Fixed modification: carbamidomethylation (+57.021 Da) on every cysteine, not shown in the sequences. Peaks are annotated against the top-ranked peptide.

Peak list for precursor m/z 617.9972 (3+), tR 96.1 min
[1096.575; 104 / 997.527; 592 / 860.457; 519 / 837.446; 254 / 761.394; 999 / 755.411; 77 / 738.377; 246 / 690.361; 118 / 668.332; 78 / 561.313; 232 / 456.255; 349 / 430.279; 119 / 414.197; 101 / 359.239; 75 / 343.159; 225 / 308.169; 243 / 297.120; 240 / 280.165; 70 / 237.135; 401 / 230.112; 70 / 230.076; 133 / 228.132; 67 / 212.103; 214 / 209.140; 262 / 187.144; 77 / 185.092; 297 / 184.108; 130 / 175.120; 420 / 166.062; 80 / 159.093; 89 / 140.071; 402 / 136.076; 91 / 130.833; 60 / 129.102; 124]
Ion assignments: 175.120 -> y1 | 359.239 -> y3 | 430.279 -> y4 | 561.313 -> y5 | 690.361 -> y6 | 761.394 -> y7 | 860.457 -> y8 | 997.527 -> y9 | 1096.575 -> y10 | 230.112 -> b2 | 212.103 -> b2-H2O | 668.332 -> b6-NH3 | 738.377 -> b7-H2O | 837.446 -> b8-H2O | 209.140 -> internal VH-CO | 228.132 -> internal NL | 230.076 -> internal DN | 237.135 -> internal VH | 308.169 -> internal AVH | 343.159 -> internal LDN | 414.197 -> internal DNLA
Interpretation: QTLDNLAVHVAEMAIAR
Chance of being right: 0.99
Runners-up: nothing close
Theoretical neutral mass: 1850.9673 Da
Precursor mass error: +1.4 ppm
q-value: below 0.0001
Neutral mass: 1850.970 Da
Residues the ladder does not order: Q1-T2, L3-A7, I15-A16

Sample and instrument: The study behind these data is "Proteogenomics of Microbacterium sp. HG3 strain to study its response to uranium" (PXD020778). The analysed material came from Microbacterium sp. Recorded for this sample: strain: HG3. Digestion enzyme: trypsin. Acquisition instrument: Q Exactive HF.